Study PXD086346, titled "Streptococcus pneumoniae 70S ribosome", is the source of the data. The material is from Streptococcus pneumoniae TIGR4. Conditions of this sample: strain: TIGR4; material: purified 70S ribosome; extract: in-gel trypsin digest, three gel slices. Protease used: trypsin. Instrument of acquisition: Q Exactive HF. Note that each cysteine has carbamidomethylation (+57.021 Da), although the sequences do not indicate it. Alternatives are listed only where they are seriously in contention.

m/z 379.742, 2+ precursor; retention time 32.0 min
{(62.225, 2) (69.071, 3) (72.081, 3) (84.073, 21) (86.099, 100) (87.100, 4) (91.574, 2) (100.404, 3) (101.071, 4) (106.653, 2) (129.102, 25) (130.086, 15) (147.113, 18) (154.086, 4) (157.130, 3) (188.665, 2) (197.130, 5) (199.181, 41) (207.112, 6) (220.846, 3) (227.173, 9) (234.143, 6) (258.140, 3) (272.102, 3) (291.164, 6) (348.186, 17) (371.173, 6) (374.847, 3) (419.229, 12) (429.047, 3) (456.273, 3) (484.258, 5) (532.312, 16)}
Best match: IILAGGSK (confident, 99%)
Mods: none
Chemical formula: C34H63N9O10
Theoretical neutral mass: 757.4698 Da
Bonds covered: 6 of 7
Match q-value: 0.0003
From protein: Dihydrolipoyl dehydrogenase (SP_1161, A0A0H2UQ86)
Position in protein: 244-251
Measured neutral mass: 757.469 Da
Order not shown by the fragments: none
Peak labels:
- imm(L/I), 86.099
- y(1)-18, 129.102
- y(1)-17, 130.086
- y(1), 147.113
- a(2), 199.181
- b(2), 227.173
- y(2), 234.143
- y(6)-17^2, 258.140
- y(3), 291.164
- y(4), 348.186
- y(5), 419.229
- y(6), 532.312